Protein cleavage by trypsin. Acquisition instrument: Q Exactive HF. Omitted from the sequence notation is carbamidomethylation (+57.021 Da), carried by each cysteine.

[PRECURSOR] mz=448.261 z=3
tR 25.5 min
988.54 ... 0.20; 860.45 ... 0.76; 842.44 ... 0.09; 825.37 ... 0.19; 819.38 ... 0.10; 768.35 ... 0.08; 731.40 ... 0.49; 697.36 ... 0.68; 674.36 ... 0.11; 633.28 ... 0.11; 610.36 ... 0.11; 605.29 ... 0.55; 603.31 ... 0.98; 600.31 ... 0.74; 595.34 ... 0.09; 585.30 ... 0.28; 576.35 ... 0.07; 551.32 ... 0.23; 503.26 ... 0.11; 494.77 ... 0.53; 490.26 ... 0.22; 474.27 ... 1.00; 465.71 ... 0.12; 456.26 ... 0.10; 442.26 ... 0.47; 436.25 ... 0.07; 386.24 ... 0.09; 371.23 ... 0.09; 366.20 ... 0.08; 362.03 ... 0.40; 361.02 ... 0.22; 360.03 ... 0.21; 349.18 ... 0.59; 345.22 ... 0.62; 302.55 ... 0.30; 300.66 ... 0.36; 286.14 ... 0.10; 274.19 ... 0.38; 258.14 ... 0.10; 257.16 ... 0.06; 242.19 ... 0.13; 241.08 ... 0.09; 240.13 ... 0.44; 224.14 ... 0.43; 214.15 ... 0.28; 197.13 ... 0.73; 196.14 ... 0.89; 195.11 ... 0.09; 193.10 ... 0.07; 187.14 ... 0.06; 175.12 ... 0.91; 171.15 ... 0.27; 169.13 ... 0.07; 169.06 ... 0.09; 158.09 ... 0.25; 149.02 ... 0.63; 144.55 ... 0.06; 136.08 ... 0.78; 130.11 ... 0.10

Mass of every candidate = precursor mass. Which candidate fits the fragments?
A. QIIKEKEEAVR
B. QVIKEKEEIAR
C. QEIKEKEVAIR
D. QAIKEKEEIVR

QIIKEKEEAVR, listed as A. Matches (b and y ions) = 11 for A, 1 for B, 1 for C and 2 for D.

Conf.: 0.99
Annotated peaks: 474.27 (y4), 603.31 (y5), 175.12 (y1), 860.45 (y7), 345.22 (y3), 494.77 (y8^2), 731.40 (y6), 442.26 (prec-H2O^3), 240.13 (int(KE-H2O)), 224.14 (b2-H2O), 274.19 (y2), 585.30 (y5-H2O), 214.15 (a2), 158.09 (y1-NH3), 551.32 (y9^2), 988.54 (y8), 242.19 (int(IK)), 258.14 (int(KE)), 456.26 (y4-H2O), 371.23 (int(IKE)), 386.24 (int(KEK)), 595.34 (b5-NH3), 842.44 (y7-H2O), 366.20 (y6^2), 257.16 (y2-NH3)